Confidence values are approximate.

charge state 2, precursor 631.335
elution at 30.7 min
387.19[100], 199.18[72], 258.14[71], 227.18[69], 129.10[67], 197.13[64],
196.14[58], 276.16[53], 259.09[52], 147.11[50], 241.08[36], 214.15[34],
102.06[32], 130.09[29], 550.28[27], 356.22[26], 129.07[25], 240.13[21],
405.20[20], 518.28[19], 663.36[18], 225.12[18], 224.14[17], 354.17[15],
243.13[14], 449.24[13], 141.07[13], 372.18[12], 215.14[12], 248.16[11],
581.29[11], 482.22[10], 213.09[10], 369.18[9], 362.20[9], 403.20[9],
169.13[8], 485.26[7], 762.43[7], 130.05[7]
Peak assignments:
147.11	y(1) +K
248.16	y(2) +T
362.20	y(3) +N
449.24	y(4) +S
550.28	y(5) +T
663.36	y(6) +I
762.43	y(7) +V
129.10	y(1)-H2O
130.09	y(1)-NH3
224.14	b(2)-H2O
225.12	b(2)-NH3
354.17	b(3)-NH3
482.22	b(4)-H2O
581.29	b(5)-H2O
214.15	a(2)
372.18	int. IEE
102.06	immonium E
Suggested sequence: QIEEVITSNTK (prob. 99%)
PTMs: none
Chemical formula: C53H92N14O21
Bonds covered: 7 of 10
Protein's organism: Priestia megaterium
Measured neutral mass: 1260.655 Da

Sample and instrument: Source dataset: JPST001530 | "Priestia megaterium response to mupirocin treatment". Derived from Priestia megaterium NBRC 15308 = ATCC 14581. The sample: strain: NBRC 15308 (ATCC 14581). Proteolysis: trypsin. The instrument in this experiment was Q Exactive.